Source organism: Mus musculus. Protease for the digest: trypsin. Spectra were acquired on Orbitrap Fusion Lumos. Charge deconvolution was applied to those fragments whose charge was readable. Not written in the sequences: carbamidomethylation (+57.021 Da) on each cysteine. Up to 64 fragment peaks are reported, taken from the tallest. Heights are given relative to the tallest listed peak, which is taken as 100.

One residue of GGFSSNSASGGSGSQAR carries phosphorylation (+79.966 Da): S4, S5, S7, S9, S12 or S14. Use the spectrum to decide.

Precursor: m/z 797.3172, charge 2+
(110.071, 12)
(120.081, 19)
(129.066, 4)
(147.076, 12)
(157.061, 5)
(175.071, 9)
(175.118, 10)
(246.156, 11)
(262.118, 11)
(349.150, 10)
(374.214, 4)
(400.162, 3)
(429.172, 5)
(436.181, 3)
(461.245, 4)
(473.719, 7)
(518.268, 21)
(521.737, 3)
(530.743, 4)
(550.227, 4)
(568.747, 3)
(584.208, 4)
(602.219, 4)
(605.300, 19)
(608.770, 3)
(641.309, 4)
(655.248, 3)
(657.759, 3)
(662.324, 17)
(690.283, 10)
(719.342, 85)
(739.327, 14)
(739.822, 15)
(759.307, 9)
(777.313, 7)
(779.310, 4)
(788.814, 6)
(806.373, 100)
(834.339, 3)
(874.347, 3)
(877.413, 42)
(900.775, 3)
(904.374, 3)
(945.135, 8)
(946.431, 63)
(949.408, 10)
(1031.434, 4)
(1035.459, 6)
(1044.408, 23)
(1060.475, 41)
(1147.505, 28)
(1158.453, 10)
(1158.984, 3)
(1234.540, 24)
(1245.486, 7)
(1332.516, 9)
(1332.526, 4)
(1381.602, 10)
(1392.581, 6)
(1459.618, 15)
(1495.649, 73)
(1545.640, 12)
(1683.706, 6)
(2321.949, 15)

S7 is the modified position, so the peptide reads GGFSSNS[+79.9663]ASGGSGSQAR. Evidence: b6 at 550.227, y11 at 1044.408 and y12 at 1158.453. Fits S7. Does not fit S5. Take y9 at 806.373 and y10 at 877.413: this evidence fits S7 and not S9. b4 at 349.150, y11 at 1044.408 and y12 at 1158.453 can be matched with the modification on S7, but not with it on S4.

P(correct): 99%
Peak identities:
806.373,y9
719.342,y8
946.431,y11-H3PO4
877.413,y10
1060.475,y12-H3PO4
1147.505,y13-H3PO4
1234.540,y14-H3PO4
1044.408,y11
518.268,y5
120.081,F immonium
605.300,y6
662.324,y7
147.076,int(SS-CO)
246.156,y2
262.118,b3
1381.602,y15-H3PO4
1158.453,y12
349.150,b4
690.283,b8-H3PO4
175.118,y1
1332.516,y14
175.071,int(SS)
777.313,b9-H3PO4
1245.486,y13
473.719,y11-H3PO4²⁺
157.061,int(SS-H2O)
461.245,y4
530.743,y12-H3PO4²⁺
550.227,b6
374.214,y3
834.339,b10-H3PO4
657.759,y14-H2O²⁺
436.181,b5